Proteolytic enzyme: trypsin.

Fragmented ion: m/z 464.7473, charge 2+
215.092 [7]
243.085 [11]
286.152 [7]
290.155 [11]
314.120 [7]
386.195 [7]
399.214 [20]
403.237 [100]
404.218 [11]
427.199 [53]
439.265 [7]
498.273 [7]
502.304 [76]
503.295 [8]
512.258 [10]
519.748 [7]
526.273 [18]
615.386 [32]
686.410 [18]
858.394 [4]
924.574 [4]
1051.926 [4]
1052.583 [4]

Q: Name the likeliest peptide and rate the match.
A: (-17.03)-QMALVLDR, 99%

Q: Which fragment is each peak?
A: {"403.237": "y3", "502.304": "y4", "427.199": "b4", "615.386": "y5", "399.214": "a4", "686.410": "y6", "526.273": "b5", "243.085": "b2", "290.155": "y2", "314.120": "b3", "386.195": "y3-NH3", "498.273": "a5", "215.092": "a2"}

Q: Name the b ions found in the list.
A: b2, b3, b4 and b5.

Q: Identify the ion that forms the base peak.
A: The peak at m/z 403.237 belongs to y3, i.e. the last 3 residues (LDR), charge 1+.

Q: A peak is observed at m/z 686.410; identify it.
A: The ion at m/z 686.410 is y6, corresponding to the last 6 residues (ALVLDR), charge 1+.